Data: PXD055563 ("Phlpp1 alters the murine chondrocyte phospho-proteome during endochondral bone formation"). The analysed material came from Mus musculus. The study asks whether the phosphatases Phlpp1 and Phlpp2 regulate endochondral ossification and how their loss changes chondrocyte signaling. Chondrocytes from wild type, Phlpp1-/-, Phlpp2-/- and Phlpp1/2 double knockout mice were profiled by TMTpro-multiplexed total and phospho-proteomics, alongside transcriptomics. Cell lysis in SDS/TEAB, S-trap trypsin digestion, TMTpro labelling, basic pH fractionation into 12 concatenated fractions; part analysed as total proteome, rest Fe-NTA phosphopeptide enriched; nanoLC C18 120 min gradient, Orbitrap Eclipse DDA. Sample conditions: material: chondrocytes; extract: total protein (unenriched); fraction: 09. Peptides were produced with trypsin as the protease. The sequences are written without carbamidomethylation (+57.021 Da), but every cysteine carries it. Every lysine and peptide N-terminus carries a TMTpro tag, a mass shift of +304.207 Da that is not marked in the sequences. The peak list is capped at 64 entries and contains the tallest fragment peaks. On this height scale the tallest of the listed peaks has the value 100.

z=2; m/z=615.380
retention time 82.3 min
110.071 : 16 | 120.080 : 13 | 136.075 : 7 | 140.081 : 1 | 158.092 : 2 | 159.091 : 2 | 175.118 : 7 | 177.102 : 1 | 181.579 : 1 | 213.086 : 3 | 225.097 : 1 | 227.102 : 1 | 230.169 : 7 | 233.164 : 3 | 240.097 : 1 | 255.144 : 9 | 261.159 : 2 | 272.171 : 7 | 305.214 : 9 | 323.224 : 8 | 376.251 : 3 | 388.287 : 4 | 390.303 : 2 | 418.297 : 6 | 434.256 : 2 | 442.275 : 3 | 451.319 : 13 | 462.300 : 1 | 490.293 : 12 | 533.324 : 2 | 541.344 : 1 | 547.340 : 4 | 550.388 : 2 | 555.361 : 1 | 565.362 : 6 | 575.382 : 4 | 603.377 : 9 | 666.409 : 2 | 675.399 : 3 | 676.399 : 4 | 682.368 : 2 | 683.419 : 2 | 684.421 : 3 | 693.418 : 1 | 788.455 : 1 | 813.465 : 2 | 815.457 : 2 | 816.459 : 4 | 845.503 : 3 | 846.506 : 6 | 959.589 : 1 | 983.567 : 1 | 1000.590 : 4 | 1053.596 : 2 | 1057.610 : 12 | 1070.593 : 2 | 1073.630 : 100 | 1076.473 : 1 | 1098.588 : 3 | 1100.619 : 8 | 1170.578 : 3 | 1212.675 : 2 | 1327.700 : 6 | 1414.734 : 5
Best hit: LEQLGIPR
Confidence in the match: 90%
Competing matches: none
PTMs: only the fixed ones | Protein: Rho GTPase-activating protein 1 (Arhgap1, Q5FWK3) | Protein positions: 201-208 | Species: Mus musculus
Labelled peaks: 305.214 (whole tag), 255.144 (y2-17), 175.118 (y1), 272.171 (y2), 418.297 (b1), 547.340 (b2), 845.503 (b5), 675.399 (b3), 442.275 (y4), 390.303 (a1), 683.419 (y6), 158.092 (y1-17), 555.361 (y5)